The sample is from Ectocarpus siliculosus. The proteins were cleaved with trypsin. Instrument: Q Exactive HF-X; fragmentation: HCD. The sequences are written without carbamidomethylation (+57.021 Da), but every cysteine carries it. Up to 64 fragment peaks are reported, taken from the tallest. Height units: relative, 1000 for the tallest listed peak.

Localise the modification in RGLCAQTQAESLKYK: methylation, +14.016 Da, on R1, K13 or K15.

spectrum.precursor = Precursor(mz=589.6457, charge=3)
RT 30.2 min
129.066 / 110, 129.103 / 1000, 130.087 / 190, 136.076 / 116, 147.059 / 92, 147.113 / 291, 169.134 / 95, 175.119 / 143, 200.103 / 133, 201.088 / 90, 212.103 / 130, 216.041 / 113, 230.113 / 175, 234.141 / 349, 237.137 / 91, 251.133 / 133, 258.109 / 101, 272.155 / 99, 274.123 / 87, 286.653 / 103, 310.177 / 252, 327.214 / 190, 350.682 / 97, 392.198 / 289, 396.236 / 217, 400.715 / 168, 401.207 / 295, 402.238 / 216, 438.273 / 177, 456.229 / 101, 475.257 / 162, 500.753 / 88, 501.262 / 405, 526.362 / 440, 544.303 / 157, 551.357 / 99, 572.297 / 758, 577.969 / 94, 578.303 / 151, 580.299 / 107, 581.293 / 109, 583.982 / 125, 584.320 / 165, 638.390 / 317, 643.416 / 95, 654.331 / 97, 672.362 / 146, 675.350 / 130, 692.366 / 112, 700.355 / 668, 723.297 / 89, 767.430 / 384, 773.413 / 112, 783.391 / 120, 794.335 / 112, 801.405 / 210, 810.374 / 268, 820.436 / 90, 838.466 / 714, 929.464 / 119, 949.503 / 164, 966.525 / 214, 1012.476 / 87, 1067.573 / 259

The site of modification is R1; the peptide is R(+14.02)GLCAQTQAESLKYK. Checked against b5 at 572.297, b6 at 700.355 and y7 at 838.466: R1 fits, no fit for K13. The modification must be on R1, not on K15, to fit b5 at 572.297, b6 at 700.355 and y7 at 838.466.

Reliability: high
Peaks accounted for:
129.103: y1-H2O
130.087: y1-NH3
136.076: immonium Y
147.113: y1
200.103: AQ internal
201.088: AE internal
212.103: QT-H2O internal
230.113: QT internal
251.133: b4++
274.123: LC internal
286.653: b5++
310.177: y2
350.682: b6++
392.198: b7-H2O++
401.207: b7++
438.273: y3
456.229: b8-H2O++
475.257: y8-NH3++
500.753: b9++
501.262: b4
544.303: a5
551.357: y4
572.297: b5
638.390: y5
672.362: a6
700.355: b6
767.430: y6
773.413: a7
783.391: b7-H2O
801.405: b7
838.466: y7
929.464: b8
949.503: y8-NH3
966.525: y8
1067.573: y9